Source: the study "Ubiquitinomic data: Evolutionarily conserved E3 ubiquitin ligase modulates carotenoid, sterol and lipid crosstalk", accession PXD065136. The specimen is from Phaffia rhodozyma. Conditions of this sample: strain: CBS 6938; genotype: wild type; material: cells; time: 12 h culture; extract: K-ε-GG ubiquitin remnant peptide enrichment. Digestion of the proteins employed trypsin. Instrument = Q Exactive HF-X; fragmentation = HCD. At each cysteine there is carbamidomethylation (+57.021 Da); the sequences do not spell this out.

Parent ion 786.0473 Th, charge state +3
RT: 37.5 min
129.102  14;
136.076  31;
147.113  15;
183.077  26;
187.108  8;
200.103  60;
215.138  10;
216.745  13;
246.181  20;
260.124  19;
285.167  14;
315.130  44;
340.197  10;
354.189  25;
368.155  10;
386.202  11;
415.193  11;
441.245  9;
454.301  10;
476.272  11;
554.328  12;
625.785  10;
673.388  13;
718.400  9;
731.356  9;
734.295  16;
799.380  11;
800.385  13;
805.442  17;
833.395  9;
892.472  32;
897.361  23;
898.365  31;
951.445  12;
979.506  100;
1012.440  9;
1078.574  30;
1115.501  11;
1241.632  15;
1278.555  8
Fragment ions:
147.113 → y1+ +K
246.181 → y2+ +V
476.272 → y4+ +TE
805.442 → y6+ +SK[+114.0429]
892.472 → y7+ +S
979.506 → y8+ +S
1078.574 → y9+ +V
1241.632 → y10+ +Y
200.103 → b2+ +AQ
315.130 → b3+ +D
1115.501 → b10+
1278.555 → b11+ +Y
129.102 → y1-H2O+
183.077 → b2-NH3+
187.108 → VS internal
415.193 → DGK[+114.0429] internal
136.076 → Imm-Y
Call: AQDVDGK[+114.0429]TDAYVSSSK[+114.0429]TEVK
Match confidence: 0.85
Alternative assignments: none of these (0.15)
Calculated mass: 2355.1190 Da; Precursor error: +0.4 ppm; Bond coverage: 10 of 19; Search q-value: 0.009; Organism: Phaffia rhodozyma